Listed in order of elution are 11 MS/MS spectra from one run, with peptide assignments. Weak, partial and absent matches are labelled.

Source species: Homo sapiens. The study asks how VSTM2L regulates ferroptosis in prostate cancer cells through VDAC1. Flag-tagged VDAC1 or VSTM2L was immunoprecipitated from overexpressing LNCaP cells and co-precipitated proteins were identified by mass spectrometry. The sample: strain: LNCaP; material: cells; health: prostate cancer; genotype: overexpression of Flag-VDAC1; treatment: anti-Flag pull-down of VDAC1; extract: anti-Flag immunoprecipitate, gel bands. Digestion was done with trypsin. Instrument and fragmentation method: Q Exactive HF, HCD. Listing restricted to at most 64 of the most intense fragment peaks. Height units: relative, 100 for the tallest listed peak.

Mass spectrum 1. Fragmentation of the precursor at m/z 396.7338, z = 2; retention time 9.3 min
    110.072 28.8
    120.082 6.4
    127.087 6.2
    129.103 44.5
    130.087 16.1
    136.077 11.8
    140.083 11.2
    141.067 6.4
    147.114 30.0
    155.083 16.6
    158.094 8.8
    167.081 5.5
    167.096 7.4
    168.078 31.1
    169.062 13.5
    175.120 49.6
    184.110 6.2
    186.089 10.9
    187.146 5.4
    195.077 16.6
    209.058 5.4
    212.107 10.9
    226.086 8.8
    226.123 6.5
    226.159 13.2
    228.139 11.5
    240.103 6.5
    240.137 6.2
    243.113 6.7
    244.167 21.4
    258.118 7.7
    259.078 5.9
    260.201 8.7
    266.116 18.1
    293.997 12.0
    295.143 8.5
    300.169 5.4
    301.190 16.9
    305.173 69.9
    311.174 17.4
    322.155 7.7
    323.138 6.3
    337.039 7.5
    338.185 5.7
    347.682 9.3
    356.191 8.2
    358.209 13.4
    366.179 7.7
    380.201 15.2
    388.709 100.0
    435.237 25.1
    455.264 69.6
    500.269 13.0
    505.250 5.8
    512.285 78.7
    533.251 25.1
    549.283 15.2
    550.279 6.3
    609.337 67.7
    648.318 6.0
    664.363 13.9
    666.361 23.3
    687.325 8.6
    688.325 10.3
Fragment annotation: none
Matches: no confident match
Observed mass: 791.453 Da

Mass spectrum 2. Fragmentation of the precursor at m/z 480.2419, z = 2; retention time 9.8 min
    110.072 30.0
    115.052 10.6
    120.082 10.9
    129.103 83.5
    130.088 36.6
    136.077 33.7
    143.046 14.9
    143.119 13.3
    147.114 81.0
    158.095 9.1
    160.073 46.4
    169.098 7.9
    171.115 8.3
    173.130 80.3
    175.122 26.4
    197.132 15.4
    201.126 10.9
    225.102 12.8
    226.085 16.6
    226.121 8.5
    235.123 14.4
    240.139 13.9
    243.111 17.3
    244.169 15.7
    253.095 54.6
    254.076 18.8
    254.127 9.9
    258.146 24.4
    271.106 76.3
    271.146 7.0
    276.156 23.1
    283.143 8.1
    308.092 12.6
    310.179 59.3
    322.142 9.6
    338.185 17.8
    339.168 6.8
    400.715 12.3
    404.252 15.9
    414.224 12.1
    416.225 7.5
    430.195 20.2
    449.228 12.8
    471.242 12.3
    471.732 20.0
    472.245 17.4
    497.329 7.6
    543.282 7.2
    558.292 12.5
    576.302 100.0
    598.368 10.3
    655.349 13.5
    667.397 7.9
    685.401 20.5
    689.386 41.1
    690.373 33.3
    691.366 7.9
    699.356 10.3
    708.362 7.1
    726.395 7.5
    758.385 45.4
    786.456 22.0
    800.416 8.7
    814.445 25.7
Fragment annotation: y1 147.114; y2 276.156; y3 404.252; y5 576.302; y6 689.386; b1 143.046; b2 271.106; y1-H2O 129.103; y1-NH3 130.088; y2-H2O 258.146; y5-H2O 558.292; y7-NH3 800.416; y7-NH3++ 400.715; b2-H2O 253.095; b2-NH3 254.076; a1 115.052; a2 243.111; p-H2O++ 471.242; p-NH3++ 471.732; internal GDKE 430.195
Matches: {"(fo)-NQIGDKEK": "90%"}
Precursor error: -2.8 ppm
Protein's organism: Homo sapiens
Observed mass: 958.469 Da

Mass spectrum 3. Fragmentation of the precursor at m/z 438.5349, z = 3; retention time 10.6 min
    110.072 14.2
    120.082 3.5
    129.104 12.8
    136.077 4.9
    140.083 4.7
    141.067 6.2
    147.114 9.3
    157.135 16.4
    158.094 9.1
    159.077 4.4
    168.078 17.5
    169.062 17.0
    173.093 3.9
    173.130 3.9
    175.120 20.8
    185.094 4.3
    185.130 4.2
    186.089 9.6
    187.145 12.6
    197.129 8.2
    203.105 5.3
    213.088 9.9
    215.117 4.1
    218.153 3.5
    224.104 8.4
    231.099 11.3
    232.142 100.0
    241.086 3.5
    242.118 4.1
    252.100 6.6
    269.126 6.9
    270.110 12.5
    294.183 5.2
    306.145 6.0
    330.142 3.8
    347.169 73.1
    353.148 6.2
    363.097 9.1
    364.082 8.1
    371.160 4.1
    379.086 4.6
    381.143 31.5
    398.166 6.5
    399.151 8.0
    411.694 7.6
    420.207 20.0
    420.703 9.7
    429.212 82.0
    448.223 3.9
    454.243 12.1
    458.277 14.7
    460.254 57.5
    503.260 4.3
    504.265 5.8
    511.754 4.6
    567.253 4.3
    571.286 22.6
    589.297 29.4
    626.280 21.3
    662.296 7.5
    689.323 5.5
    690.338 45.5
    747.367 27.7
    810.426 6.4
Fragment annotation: y1 175.120; y4 458.277; y8 810.426; y9++ 454.243; y10++ 511.754; y1-NH3 158.094; immonium H 110.072
Matches: {"GSM(ox)DPSGAHPSVR": "75%"}
Observed mass: 1312.583 Da

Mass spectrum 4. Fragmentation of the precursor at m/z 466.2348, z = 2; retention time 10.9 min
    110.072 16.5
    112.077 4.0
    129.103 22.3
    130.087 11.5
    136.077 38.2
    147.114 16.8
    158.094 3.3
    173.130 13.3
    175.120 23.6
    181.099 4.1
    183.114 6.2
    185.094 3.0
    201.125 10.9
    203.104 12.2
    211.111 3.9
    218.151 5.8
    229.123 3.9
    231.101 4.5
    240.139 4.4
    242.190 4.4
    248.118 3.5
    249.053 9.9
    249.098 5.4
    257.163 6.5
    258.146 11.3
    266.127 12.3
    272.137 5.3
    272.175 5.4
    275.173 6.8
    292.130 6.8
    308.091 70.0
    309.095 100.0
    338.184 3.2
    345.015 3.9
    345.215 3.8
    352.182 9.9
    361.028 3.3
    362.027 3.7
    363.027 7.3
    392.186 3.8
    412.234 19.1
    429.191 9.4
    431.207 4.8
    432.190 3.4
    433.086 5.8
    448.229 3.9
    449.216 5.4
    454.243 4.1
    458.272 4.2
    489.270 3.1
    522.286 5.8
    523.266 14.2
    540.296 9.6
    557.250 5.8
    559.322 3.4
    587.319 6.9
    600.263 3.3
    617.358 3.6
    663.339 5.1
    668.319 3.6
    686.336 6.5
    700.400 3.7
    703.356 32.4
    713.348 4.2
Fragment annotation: y1 147.114; y2 275.173; y3 412.234; y4 540.296; y5 703.356; y5++ 352.182; b2 229.123; b3 392.186; y1-H2O 129.103; y1-NH3 130.087; y2-H2O 257.163; y2-NH3 258.146; y4-H2O 522.286; y4-NH3 523.266; y5-NH3 686.336; b2-H2O 211.111; a2 201.125; internal YQH 429.191; internal YQHQ 557.250; immonium H 110.072; immonium Y 136.077
Matches: {"(fo)-TVYQHQK": "85%"}
Precursor error: -0.9 ppm
Protein's organism: Bos taurus
Observed mass: 930.455 Da

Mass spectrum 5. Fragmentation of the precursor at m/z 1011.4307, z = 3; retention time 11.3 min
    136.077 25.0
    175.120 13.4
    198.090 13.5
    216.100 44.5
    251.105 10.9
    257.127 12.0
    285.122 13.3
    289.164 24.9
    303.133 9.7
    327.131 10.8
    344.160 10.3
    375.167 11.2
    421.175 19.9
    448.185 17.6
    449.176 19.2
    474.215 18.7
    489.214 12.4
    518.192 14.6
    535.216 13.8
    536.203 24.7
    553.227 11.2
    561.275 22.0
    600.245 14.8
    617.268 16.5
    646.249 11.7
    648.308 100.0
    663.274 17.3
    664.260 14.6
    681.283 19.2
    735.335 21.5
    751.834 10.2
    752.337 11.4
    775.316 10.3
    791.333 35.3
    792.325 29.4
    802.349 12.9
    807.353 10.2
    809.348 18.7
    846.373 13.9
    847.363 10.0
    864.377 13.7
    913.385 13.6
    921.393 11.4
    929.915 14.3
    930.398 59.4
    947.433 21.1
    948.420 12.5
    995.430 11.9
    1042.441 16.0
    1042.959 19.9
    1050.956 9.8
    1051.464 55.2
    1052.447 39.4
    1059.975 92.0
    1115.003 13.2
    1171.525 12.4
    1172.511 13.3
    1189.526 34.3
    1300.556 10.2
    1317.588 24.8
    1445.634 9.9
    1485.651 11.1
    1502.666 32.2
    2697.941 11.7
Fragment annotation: y1 175.120; y3 289.164; y6 561.275; y7 648.308; y8 735.335; y9 864.377; y10 1052.447; b2 216.100; b3 303.133; b5 553.227; b6 681.283; b7 809.348; y9-H2O 846.373; y9-NH3 847.363; b2-H2O 198.090; b3-H2O 285.122; b4-H2O 448.185; b5-H2O 535.216; b5-NH3 536.203; b6-H2O 663.274; b6-NH3 664.260; b7-H2O 791.333; b7-NH3 792.325; b9-H2O 1051.464; internal SY 251.105; internal QQ 257.127; internal SQQ 344.160; internal PYN 375.167; internal PYNN 489.214; internal PYNNQ 617.268; immonium Y 136.077
Matches: {"QSSYSQQPYNNQGQQQNM(cam)ESSGSQGGR": "35%"}
Observed mass: 3031.270 Da

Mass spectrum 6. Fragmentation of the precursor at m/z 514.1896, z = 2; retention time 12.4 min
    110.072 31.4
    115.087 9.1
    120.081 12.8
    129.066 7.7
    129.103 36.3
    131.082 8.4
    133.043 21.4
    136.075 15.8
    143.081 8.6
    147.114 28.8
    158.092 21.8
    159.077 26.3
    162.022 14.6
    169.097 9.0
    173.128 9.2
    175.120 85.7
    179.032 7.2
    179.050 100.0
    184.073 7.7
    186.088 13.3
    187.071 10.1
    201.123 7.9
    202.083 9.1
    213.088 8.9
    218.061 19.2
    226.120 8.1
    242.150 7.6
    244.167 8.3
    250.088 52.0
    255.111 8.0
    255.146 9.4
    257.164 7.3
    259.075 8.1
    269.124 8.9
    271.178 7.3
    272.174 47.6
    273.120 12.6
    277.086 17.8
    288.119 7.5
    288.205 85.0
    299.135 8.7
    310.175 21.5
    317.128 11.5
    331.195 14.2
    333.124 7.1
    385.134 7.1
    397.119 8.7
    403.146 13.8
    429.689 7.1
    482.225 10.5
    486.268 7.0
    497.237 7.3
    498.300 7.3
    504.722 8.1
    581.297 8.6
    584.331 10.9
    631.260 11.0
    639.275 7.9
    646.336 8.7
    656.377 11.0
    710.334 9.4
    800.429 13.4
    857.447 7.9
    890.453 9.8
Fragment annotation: y1 179.050; y2 250.088; y3 397.119; b2 159.077; b3 288.119; b4 403.146; b6 631.260; y3-CH4SO 333.124; b4-H2O 385.134; a2 131.082; immonium C(cam) 133.043
Matches: {"TGEDVEM(ox)AC(cam)": "99%"}
Precursor error: +1.2 ppm
Protein's organism: Homo sapiens
Observed mass: 1026.365 Da

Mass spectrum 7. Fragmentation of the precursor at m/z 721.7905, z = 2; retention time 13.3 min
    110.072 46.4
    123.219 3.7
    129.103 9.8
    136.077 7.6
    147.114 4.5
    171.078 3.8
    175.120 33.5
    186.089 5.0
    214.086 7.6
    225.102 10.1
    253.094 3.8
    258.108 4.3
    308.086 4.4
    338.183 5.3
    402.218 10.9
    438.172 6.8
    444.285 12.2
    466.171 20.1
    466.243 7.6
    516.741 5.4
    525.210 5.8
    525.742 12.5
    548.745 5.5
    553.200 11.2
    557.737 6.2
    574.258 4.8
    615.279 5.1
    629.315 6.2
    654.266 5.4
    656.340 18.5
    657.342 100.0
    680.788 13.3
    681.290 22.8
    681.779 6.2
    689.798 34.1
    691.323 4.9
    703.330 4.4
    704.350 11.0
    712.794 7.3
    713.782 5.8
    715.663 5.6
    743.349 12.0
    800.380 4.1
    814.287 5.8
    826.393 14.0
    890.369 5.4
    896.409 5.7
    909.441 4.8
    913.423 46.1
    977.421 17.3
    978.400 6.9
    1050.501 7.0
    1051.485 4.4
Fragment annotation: y1 175.120; y2 338.183; y3 466.243; y4 629.315; y5 743.349; y6 890.369; y7 977.421; y8++ 557.737; b2 214.086; b4 466.171; b5 553.200; b7 814.287; y6-CH4SO 826.393; y7-CH4SO 913.423; y8-CH4SO++ 525.742; y8-H2O++ 548.745; a2 186.089; a4 438.172; a5 525.210; p-CH4SO++ 689.798; p-H2O++ 712.794; immonium H 110.072; immonium Y 136.077
Matches: {"(fo)-NADHSM(ox)NYQYR": "85%"}
Precursor error: -1.1 ppm
Protein's organism: Homo sapiens
Observed mass: 1441.566 Da

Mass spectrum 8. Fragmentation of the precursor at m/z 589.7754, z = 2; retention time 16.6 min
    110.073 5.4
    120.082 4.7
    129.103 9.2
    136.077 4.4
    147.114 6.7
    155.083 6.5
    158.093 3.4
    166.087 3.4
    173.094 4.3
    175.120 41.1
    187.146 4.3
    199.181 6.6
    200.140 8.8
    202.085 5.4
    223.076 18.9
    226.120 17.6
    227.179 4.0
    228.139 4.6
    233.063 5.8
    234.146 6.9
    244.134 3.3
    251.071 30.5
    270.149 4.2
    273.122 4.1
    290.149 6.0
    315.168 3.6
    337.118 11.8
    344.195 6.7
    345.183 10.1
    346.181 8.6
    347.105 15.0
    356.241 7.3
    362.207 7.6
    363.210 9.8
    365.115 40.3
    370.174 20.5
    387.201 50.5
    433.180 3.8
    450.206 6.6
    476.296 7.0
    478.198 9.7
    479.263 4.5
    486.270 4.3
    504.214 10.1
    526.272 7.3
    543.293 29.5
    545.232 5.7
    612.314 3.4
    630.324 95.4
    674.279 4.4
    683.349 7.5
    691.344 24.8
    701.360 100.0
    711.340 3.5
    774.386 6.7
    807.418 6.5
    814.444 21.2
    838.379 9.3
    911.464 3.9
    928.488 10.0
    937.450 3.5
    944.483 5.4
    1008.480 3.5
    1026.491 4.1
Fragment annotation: y1 175.120; y2 290.149; y3 387.201; y4 486.270; y5 543.293; y6 630.324; y7 701.360; y8 814.444; y9 928.488; b2 251.071; b3 365.115; b4 478.198; y1-NH3 158.093; y2-NH3 273.122; y3-NH3 370.174; y6-H2O 612.314; y7-H2O 683.349; y9-NH3 911.464; b2-H2O 233.063; b3-H2O 347.105; a2 223.076; a3 337.118; a4 450.206; internal SN 202.085; internal SNL 315.168
Matches: {"M(diox)SNLASGVPDR": "85%"}
Precursor error: -3.0 ppm
Observed mass: 1177.536 Da

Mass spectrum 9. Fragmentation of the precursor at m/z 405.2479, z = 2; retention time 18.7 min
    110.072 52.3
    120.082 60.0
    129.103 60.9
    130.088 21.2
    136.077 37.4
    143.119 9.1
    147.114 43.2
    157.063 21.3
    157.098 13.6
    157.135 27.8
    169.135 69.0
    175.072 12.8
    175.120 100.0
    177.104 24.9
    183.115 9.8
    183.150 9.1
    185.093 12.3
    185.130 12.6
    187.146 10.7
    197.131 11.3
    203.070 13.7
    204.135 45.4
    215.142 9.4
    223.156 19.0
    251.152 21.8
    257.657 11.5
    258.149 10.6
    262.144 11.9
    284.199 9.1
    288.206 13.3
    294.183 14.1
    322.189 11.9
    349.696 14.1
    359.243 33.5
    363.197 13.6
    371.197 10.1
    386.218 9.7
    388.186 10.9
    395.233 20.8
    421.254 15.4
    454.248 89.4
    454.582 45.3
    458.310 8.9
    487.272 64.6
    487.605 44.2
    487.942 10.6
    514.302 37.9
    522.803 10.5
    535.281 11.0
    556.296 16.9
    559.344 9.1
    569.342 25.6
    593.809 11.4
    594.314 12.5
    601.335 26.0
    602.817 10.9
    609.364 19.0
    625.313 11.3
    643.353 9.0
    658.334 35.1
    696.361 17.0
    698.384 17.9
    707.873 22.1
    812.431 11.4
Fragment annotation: y1 147.114; y5 559.344; b2 251.152; b4 421.254; y1-H2O 129.103; y1-NH3 130.088; y2-H2O 258.149; a2 223.156; immonium H 110.072
Matches: {"HLGLLEK": "30%"}
Observed mass: 808.481 Da

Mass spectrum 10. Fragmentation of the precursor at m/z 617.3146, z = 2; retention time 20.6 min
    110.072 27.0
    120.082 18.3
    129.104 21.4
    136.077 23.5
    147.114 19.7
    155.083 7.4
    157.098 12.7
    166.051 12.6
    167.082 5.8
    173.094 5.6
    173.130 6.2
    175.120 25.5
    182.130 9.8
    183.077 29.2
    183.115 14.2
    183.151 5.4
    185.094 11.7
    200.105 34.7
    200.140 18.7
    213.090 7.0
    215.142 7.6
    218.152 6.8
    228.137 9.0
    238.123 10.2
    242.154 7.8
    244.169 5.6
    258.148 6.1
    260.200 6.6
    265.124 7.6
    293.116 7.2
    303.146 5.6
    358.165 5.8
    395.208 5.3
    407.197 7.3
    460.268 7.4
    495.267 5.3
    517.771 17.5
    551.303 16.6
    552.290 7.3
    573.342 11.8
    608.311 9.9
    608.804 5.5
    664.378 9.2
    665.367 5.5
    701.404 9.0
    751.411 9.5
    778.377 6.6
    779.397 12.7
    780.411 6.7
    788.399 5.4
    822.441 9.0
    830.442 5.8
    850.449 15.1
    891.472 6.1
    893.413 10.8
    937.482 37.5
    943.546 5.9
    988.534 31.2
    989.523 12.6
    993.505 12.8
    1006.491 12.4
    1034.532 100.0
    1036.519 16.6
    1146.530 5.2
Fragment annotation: y1 175.120; y3 395.208; y5 551.303; y6 664.378; y8 850.449; y9 937.482; y10 1034.532; y10++ 517.771; b2 200.105; b2-NH3 183.077; p-H2O++ 608.311; p-NH3++ 608.804; internal GV-CO 129.104; internal GV 157.098; internal PS-H2O 167.082; internal PS 185.094; immonium Y 136.077
Matches: {"AQPSAS(fo)LGVGYR": "80%", "AQPS(fo)ASLGVGYR": "10%"}
Same sequence; the site is what is uncertain.
Protein's organism: Homo sapiens
Observed mass: 1232.615 Da

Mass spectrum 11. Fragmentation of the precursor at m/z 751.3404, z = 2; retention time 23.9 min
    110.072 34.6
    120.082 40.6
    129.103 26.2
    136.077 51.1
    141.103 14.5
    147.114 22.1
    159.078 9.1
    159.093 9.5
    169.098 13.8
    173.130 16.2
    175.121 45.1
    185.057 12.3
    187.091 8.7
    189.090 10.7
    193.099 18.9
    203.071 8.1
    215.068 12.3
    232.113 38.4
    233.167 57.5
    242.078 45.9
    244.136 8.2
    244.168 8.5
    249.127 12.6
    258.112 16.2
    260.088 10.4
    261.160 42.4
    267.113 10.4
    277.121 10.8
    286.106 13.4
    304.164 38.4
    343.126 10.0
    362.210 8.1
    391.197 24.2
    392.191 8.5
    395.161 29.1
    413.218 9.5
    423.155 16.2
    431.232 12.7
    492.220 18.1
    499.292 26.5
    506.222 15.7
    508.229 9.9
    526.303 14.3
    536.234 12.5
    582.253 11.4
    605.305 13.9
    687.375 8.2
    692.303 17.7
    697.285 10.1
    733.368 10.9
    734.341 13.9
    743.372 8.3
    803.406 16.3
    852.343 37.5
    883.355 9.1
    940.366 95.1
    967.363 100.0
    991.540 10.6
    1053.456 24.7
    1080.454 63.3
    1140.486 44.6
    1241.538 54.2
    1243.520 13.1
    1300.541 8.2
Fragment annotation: y1 175.121; y2 304.164; y4 582.253; y5 697.285; y6 883.355; y7 940.366; y8 1053.456; y9 1140.486; y10 1241.538; b2 261.160; b3 362.210; b4-H2O 431.232; a2 233.167; immonium F 120.082; immonium Y 136.077
Matches: {"IFTSIGE(cam)DYDER": "70%"}
Observed mass: 1500.666 Da